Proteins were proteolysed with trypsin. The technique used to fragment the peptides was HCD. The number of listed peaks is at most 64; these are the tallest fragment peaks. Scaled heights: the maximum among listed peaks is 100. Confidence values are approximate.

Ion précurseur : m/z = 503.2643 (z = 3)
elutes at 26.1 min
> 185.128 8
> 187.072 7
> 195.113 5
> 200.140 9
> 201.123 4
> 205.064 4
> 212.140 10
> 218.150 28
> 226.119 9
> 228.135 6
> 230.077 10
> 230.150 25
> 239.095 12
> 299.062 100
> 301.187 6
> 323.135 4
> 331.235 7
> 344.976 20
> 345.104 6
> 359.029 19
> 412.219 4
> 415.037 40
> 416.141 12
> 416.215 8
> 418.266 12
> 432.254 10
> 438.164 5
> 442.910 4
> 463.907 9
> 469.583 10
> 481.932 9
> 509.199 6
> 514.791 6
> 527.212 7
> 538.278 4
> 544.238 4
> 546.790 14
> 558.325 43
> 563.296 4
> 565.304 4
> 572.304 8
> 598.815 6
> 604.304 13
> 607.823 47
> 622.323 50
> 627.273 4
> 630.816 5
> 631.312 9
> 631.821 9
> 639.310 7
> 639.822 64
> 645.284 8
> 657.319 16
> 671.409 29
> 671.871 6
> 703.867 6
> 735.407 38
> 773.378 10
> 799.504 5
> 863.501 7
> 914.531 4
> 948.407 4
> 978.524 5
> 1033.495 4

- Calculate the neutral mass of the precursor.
  M = (m/z − 1.00728) × 3 = 1506.771 Da.

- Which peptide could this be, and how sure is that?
  TKADNDKLGM(ox)SLAK, probability 99%

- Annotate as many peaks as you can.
  218.150 = y2; 331.235 = y3; 418.266 = y4; 565.304 = y5; 622.323 = y6; 735.407 = y7; 863.501 = y8; 432.254 = y8 2+; 978.524 = y9; 546.790 = y10 2+; 604.304 = y11 2+; 639.822 = y12 2+; 703.867 = y13 2+; 469.583 = y13 3+; 230.150 = b2; 301.187 = b3; 416.215 = b4; 645.284 = b6; 773.378 = b7; 200.140 = y2-H2O; 201.123 = y2-NH3; 558.325 = y6-CH4SO; 671.409 = y7-CH4SO; 799.504 = y8-CH4SO; 914.531 = y9-CH4SO; 514.791 = y10-CH4SO 2+; 538.278 = y10-NH3 2+; 572.304 = y11-CH4SO 2+; 607.823 = y12-CH4SO 2+; 630.816 = y12-H2O 2+; 631.312 = y12-NH3 2+; 671.871 = y13-CH4SO 2+; 212.140 = b2-H2O; 627.273 = b6-H2O; 481.932 = precursor-CH4SO 3+; 185.128 = internal-LA; 187.072 = internal-AD; 205.064 = internal-GM(ox); 230.077 = internal-DN; 345.104 = internal-DND; 416.141 = internal-ADND